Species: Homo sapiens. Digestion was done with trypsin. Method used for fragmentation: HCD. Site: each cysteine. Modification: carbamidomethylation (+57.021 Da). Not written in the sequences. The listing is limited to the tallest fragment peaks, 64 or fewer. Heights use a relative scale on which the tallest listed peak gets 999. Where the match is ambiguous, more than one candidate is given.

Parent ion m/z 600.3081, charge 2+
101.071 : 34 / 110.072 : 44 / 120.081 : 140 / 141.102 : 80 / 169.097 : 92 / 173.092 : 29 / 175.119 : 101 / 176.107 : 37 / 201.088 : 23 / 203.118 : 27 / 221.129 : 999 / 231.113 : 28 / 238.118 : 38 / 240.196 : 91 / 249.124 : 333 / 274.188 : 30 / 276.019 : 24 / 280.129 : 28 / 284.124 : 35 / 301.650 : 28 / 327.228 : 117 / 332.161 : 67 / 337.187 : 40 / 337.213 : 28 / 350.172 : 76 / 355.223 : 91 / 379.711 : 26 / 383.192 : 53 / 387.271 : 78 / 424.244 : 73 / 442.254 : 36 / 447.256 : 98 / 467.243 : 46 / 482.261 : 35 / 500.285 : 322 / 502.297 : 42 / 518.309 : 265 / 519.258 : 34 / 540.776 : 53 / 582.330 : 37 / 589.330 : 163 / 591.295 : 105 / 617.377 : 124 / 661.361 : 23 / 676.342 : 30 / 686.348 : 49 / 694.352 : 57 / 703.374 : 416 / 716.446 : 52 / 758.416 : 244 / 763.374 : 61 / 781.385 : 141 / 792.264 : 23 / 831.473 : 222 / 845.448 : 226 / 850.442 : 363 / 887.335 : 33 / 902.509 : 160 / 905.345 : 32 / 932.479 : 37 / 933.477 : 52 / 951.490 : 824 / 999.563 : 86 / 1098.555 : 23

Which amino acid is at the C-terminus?
It is arginine (R).

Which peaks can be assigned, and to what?
175.119: y1 +R | 274.188: y2 +V | 387.271: y3 +L | 502.297: y4 +D | 589.330: y5 +S | 703.374: y6 +N | 850.442: y7 +F | 951.490: y8 +T | 1098.555: y9 +F | 249.124: b2 +TF | 350.172: b3 +T | 686.348: y6-NH3 | 933.477: y8-H2O | 467.243: y8-H2O++ | 540.776: y9-H2O++ | 231.113: b2-H2O | 332.161: b3-H2O | 221.129: a2 | 120.081: imm. F

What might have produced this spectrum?
#1 TFTFNSDLVR (very high, 99%)

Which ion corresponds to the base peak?
m/z 221.129 is due to a2, that is, the first 2 residues (TF), charge 1+, minus CO.

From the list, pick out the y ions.
y1, y2, y3, y4, y5, y6, y7, y8 and y9.